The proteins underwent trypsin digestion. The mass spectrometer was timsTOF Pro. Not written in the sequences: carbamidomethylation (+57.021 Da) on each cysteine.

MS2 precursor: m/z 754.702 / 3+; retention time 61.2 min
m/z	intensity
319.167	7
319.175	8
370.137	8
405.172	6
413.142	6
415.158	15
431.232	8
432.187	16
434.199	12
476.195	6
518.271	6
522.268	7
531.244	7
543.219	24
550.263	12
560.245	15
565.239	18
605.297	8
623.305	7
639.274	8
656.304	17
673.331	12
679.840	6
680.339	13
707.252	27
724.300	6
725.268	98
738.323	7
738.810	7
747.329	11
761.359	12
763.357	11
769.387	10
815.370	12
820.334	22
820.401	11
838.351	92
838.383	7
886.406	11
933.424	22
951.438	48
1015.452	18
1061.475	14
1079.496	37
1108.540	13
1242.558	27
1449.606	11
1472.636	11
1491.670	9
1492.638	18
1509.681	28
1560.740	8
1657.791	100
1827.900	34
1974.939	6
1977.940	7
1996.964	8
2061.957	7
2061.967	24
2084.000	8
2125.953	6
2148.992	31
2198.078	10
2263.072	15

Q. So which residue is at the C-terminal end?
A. Lysine, i.e. K.

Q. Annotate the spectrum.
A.
ion	m/z
y4	518.27
PSDLH internal	550.26
b6	605.30
y11^2+	623.31
y12^2+	679.84
y15-H2O^2+	820.40
y10	1108.54
y14	1560.74
y15	1657.79
y17	1827.90
y18	1974.94
y19	2061.97
y20	2148.99

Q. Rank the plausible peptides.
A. ISSM[Oxidation]GLPSDLHGIDAAYSFHK
Confidence: very strong
Alternative assignments: none